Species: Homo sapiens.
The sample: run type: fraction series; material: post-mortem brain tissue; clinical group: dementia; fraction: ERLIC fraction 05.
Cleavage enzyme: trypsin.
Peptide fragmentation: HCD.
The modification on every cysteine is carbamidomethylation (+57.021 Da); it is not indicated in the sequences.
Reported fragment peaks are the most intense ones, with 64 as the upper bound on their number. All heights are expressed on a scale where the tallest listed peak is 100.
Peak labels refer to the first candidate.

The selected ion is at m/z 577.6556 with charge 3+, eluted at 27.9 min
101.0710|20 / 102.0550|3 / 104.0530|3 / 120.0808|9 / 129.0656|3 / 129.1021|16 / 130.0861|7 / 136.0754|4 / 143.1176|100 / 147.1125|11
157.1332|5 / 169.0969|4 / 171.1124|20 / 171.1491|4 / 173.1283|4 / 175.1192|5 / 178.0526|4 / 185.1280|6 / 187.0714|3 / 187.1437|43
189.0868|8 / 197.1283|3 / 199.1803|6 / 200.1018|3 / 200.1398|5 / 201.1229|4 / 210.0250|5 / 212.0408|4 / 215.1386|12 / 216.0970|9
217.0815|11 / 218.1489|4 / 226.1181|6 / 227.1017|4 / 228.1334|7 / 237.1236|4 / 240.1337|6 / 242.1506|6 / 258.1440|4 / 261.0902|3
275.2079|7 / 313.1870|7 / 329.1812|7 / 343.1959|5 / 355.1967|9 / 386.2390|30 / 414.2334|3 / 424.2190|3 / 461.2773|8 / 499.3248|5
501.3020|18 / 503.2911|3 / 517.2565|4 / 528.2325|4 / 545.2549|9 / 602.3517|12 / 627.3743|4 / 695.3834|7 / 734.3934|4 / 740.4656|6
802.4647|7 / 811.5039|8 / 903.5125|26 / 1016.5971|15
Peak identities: {"y(1)": 147.11, "y(2)": 275.21, "y(4)": 501.30, "y(5)": 602.35, "y(7)": 802.46, "y(8)": 903.51, "y(9)": 1016.60, "b(2)": 171.11, "b(3)": 258.14, "y(1)-H2O": 129.10, "y(1)-NH3": 130.09, "y(3)-H2O": 386.24, "y(4)-H2O(2+)": 242.15, "b(3)-H2O": 240.13, "a(2)": 143.12, "internal IS-CO": 173.13, "internal IT-CO": 187.14, "internal TN[+0.9840]-CO": 189.09, "internal IT-H2O": 197.13, "internal IS": 201.12, "internal IT": 215.14, "internal SQ": 216.10, "internal TN[+0.9840]": 217.08, "internal PE": 227.10, "internal ISQ": 329.18, "internal PEK": 355.20, "imm Q": 101.07, "imm E": 102.06}
Call: GISQTN[+0.9840]LITTVTPEKK 65%; else GISQ[+0.9840]TNLITTVTPEKK 35%
Same sequence; the site is what is uncertain.
Taxon: Homo sapiens; Precursor neutral mass: 1729.945 Da